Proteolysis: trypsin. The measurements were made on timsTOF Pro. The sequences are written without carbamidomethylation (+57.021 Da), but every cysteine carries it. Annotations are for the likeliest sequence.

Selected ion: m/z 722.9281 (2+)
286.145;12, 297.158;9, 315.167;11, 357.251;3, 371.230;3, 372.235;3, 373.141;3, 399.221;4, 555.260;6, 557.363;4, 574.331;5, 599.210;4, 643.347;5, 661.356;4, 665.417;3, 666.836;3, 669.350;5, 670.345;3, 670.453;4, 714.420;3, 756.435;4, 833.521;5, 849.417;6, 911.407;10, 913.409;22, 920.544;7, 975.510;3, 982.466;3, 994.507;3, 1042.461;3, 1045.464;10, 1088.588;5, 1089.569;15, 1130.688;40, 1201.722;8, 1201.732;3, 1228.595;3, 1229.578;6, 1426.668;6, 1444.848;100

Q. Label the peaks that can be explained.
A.
357.25,y3
557.36,y5
670.45,y6
833.52,y7
920.54,y8
1130.69,y10
1201.72,y11
665.42,y12^2
315.17,b3
975.51,b9
1088.59,b10
297.16,b3-18
714.42,p-17^2
1444.85,p
661.36,PISYLS internal

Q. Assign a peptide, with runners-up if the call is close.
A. DKAPISYLSIPIK (prob. 0.99)